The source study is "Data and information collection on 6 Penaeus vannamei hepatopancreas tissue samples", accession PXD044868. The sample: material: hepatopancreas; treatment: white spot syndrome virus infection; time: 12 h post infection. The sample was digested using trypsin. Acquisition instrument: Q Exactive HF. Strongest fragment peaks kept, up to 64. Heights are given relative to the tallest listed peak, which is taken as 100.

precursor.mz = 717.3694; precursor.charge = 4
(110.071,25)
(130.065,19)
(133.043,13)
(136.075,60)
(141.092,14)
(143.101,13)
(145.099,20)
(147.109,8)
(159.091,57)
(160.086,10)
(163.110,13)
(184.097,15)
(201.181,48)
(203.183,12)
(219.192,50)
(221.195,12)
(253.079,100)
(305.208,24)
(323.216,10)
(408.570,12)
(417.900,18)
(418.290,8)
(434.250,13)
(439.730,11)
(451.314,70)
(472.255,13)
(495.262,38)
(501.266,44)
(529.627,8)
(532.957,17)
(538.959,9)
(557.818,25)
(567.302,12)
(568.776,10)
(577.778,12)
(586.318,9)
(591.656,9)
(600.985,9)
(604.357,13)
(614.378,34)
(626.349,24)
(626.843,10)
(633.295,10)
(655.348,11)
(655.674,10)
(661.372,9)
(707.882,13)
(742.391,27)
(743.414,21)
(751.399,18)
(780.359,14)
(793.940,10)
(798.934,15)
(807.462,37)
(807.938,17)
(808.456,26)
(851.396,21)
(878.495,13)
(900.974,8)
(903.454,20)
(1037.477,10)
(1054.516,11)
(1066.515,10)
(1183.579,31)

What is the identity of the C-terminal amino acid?
Lysine, i.e. K.

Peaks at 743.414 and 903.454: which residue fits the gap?
Gap 160.040: cysteine (C) with carbamidomethylation, residue mass 160.031.

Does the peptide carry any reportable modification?
Yes. Reportable: an iTRAQ 8-plex tag on the N-terminus, an iTRAQ 8-plex tag on K3, carbamidomethylation on C11 and an iTRAQ 8-plex tag on K14.

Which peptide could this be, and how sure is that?
(+304.21)-FDK(+304.21)DHYSIWYC(+57.02)EYK(+304.21)
Posterior probability: 0.99

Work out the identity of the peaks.
451.314 y_1+, 136.075 Imm-Y, 159.091 Imm-W, 501.266 b_7+++, 614.378 y_2+, 742.391 b_7-H2O++, 110.071 Imm-H, 557.818 b_4++, 626.349 b_5++, 743.414 y_3+, 903.454 y_4+, 751.399 b_7++, 417.900 b_5+++, 807.938 b_8++, 798.934 b_8-H2O++, 133.043 Imm-C(cam), 707.882 b_6++, 472.255 b_6+++, 567.302 b_2+, 655.348 b_10+++, 1066.515 y_5+, 538.959 b_8+++, 600.985 b_9+++, 900.974 b_9++

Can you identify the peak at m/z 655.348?
mz=655.348; ion=b_10+++; description=the first 10 residues (FDKDHYSIWY), charge 3+

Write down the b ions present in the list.
b2, b4, b5, b6, b7, b8, b9 and b10.